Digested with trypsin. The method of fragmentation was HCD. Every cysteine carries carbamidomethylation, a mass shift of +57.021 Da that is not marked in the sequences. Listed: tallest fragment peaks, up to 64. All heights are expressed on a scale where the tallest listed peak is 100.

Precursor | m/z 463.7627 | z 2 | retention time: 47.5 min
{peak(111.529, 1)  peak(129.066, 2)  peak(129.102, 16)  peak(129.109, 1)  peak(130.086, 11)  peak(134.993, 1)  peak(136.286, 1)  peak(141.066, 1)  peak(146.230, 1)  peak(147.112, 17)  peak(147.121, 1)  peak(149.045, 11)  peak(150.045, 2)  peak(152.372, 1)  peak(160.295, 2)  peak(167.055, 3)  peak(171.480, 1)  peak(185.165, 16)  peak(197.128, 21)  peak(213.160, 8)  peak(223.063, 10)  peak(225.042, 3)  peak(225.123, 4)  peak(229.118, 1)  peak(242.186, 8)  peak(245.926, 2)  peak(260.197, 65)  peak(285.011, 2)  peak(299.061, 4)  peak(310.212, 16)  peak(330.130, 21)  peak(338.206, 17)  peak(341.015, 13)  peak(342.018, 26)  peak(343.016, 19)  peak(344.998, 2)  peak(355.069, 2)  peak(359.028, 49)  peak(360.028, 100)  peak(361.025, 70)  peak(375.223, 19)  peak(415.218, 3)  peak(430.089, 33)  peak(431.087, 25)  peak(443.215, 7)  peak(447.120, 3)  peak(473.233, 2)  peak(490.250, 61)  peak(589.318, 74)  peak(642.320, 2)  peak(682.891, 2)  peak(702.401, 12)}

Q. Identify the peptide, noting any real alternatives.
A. (pyro)-QLIVDDLK [firm]

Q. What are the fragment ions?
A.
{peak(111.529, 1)[n/a]  peak(129.066, 2)[n/a]  peak(129.102, 16)[y1-H2O]  peak(129.109, 1)[n/a]  peak(130.086, 11)[y1-NH3]  peak(134.993, 1)[n/a]  peak(136.286, 1)[n/a]  peak(141.066, 1)[n/a]  peak(146.230, 1)[n/a]  peak(147.112, 17)[y1]  peak(147.121, 1)[n/a]  peak(149.045, 11)[n/a]  peak(150.045, 2)[n/a]  peak(152.372, 1)[n/a]  peak(160.295, 2)[n/a]  peak(167.055, 3)[n/a]  peak(171.480, 1)[n/a]  peak(185.165, 16)[int. IV-CO]  peak(197.128, 21)[a2]  peak(213.160, 8)[int. IV]  peak(223.063, 10)[n/a]  peak(225.042, 3)[n/a]  peak(225.123, 4)[b2]  peak(229.118, 1)[int. DL]  peak(242.186, 8)[y2-H2O]  peak(245.926, 2)[n/a]  peak(260.197, 65)[y2]  peak(285.011, 2)[n/a]  peak(299.061, 4)[n/a]  peak(310.212, 16)[a3]  peak(330.130, 21)[int. VDD]  peak(338.206, 17)[b3]  peak(341.015, 13)[n/a]  peak(342.018, 26)[n/a]  peak(343.016, 19)[n/a]  peak(344.998, 2)[n/a]  peak(355.069, 2)[n/a]  peak(359.028, 49)[n/a]  peak(360.028, 100)[n/a]  peak(361.025, 70)[n/a]  peak(375.223, 19)[y3]  peak(415.218, 3)[n/a]  peak(430.089, 33)[n/a]  peak(431.087, 25)[n/a]  peak(443.215, 7)[int. IVDD]  peak(447.120, 3)[n/a]  peak(473.233, 2)[n/a]  peak(490.250, 61)[y4]  peak(589.318, 74)[y5]  peak(642.320, 2)[n/a]  peak(682.891, 2)[n/a]  peak(702.401, 12)[y6]}

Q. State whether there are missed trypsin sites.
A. No.

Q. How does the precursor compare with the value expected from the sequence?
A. With a calculated m/z of 463.7633, the error comes to -1.3 ppm.